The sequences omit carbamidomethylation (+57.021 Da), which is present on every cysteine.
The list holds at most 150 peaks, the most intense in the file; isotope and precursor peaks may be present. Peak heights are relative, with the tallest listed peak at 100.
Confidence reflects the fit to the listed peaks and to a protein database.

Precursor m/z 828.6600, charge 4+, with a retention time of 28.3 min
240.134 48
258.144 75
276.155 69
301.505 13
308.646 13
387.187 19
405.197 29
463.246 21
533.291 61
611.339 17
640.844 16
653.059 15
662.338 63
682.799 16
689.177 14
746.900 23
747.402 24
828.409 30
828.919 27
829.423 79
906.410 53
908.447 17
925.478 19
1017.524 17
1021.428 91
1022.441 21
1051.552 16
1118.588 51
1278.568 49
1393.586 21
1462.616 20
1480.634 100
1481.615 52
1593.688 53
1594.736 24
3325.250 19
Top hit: RRPEEKEPEKVNPQISDEKDEDEKEEK selected as M+1
ID confidence: 90%
Alternative assignments: n/a
Calculated mass: 3309.5961 Da
Explained intensity: 65%
Cleavages seen: 12 of 26
Protein: DNA (cytosine-5)-methyltransferase 1 (DNMT1, P26358)
Residues: 297-323
Protein's organism: Homo sapiens
Precursor neutral mass: 3310.611 Da (M+1 peak)
Order not shown by the fragments: R1-E7, P8-N12, P13-Q14, E18-K19, E21-D22, E26-K27
Fragment annotation: 258.144 (y2-H2O) | 276.155 (y2) | 387.187 (y3-H2O) | 405.197 (y3) | 463.246 (b7²⁺) | 533.291 (y4) | 662.338 (y5) | 746.900 (b12²⁺) | 747.402 (b12²⁺+i) | 828.409 (prec⁴⁺) | 906.410 (y7) | 908.447 (b7-NH3) | 925.478 (b7) | 1021.428 (y8) | 1278.568 (y10) | 1393.586 (y11) | 1462.616 (y12-H2O) | 1480.634 (y12) | 1593.688 (y13)

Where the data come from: The origin of the sample is Homo sapiens. Conditions of this sample: material: cultured cells; fraction: HILIC fraction 14. Digestion: trypsin. The fragmentation method was HCD.